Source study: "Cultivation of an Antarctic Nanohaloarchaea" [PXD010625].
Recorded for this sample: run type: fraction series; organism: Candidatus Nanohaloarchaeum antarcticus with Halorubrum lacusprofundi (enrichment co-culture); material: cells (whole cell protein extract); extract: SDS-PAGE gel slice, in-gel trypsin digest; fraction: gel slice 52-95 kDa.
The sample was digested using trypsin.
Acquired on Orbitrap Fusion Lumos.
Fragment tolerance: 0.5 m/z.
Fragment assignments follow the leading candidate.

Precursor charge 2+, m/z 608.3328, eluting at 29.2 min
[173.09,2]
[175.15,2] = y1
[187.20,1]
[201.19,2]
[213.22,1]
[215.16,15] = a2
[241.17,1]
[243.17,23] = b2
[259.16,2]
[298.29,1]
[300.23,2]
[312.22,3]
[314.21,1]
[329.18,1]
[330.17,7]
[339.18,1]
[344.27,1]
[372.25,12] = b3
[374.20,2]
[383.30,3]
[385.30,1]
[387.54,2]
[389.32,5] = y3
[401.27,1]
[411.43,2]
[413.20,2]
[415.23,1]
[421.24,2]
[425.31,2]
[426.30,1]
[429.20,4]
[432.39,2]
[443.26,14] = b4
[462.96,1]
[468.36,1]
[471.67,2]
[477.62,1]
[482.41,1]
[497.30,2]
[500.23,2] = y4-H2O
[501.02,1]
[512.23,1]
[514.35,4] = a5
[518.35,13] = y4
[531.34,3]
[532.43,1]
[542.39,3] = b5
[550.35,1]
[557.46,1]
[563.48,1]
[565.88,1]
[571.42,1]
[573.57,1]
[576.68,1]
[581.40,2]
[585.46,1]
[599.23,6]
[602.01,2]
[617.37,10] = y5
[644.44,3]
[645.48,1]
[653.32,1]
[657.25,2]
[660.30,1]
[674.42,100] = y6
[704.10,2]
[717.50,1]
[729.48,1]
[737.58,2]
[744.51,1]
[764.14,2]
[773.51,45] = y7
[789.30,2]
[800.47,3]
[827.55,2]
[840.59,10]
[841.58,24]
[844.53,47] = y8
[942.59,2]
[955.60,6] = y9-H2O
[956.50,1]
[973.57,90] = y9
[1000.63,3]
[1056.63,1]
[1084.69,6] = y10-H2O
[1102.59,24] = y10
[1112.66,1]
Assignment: IEEAVGVETLR [99%]
Modifications: none
Chemical formula: C52H90N14O19
Calculated mass: 1214.6507 Da
Precursor error: +0.3 ppm
Bonds covered: 9 of 10
Precursor neutral mass: 1214.651 Da
Residues the ladder does not order: T9-L10